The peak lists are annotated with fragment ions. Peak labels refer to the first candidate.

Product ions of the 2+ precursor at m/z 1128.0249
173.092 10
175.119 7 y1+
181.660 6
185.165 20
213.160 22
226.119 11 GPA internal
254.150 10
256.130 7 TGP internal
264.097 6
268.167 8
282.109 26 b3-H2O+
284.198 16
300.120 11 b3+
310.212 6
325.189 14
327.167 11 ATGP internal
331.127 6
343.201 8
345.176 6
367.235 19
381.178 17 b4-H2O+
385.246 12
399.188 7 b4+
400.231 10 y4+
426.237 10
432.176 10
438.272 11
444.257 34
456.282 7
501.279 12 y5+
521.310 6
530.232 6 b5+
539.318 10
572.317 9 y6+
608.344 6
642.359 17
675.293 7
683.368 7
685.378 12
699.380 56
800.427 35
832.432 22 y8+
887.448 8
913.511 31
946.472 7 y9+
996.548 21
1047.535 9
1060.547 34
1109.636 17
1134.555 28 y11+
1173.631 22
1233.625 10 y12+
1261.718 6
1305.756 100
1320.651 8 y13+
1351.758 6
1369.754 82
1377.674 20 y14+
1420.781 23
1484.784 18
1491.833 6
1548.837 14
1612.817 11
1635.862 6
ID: DPSVMNSFGSVSTNPYATGPAR - almost certain, 99%
PTMs: none | Chemical formula: C96H147N27O34S | Monoisotopic mass: 2254.0324 Da | Precursor error: +1.2 ppm | Explained intensity: 22% | Backbone bonds with an ion: 13 of 21 | Source protein: Uncharacterized protein Rv3778c (Rv3778c, P9WQ67) | Protein positions: 232-253 | Precursor neutral mass: 2254.035 Da | Stretches of unproven order: D1-S3, N6-F8, S12-T13, P15-Y16, G19-A21
Likely co-fragmented peptide: IVATATSGADPVIM[Oxidation]LTGPTPATR/2 at m/z 1128.60, with 213.160: b2+; 284.198: b3+; 385.246: b4+; 444.257: y4+; 456.282: b5+; 642.359: y6+; 699.380: y7+; 800.427: y8+; 887.448: b10+; 913.511: y9+; 1060.547: y10+; 1173.631: y11+; 1369.754: y13+; 1484.784: y14+

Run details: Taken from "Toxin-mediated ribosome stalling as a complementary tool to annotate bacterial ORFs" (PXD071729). Taxonomy: Mycobacterium tuberculosis H37Rv. Digested with trypsin. Tandem mass spectra were obtained on Orbitrap Eclipse.